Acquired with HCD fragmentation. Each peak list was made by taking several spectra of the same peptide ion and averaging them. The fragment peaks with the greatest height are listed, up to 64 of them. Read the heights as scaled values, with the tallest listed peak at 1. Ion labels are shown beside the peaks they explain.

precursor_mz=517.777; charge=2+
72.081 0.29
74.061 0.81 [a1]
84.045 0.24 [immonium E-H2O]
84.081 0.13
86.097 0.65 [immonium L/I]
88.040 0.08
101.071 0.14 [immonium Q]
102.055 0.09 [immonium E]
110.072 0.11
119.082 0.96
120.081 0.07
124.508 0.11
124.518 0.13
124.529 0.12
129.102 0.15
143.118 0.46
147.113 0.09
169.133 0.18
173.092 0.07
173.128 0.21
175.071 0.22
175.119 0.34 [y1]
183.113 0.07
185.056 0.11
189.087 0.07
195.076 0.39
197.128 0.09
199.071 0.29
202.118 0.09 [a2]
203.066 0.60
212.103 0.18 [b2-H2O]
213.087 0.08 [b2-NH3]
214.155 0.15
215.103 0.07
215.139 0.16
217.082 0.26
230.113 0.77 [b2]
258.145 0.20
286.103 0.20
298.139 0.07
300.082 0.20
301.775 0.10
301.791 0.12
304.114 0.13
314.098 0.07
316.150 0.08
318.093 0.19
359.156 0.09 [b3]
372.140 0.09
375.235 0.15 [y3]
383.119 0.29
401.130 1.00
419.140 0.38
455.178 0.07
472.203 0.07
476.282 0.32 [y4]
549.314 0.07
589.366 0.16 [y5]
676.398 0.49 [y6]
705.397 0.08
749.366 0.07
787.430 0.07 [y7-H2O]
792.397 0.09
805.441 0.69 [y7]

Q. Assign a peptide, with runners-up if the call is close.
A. TQESLTSIR, probability 0.99

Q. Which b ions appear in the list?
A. b2 and b3.